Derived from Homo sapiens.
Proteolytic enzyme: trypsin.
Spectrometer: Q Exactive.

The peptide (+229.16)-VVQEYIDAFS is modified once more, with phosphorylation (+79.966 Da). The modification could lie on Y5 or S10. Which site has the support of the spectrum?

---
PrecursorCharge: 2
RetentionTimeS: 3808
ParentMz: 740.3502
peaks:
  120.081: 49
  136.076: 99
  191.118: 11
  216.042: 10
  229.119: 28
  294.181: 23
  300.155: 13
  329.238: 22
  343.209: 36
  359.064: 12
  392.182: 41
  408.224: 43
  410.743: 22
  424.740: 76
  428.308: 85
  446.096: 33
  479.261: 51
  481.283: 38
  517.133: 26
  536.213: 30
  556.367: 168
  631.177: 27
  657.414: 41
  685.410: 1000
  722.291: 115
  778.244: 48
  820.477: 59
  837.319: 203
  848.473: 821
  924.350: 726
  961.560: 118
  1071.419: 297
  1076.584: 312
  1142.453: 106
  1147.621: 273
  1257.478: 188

The site is S10: (+229.16)-VVQEYIDAFS(+79.97). Modification at S10 explains b5 at 848.473, b7 at 1076.584 and b8 at 1147.621; modification at Y5 does not.

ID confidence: 0.99
Matched peaks: 329.238 is b1; 428.308 is b2; 556.367 is b3; 685.410 is b4; 848.473 is b5; 961.560 is b6; 1076.584 is b7; 1147.621 is b8; 657.414 is a4; 820.477 is a5; 229.119 is internal ID; 300.155 is internal IDA; 392.182 is internal YID; 120.081 is imm F; 136.076 is imm Y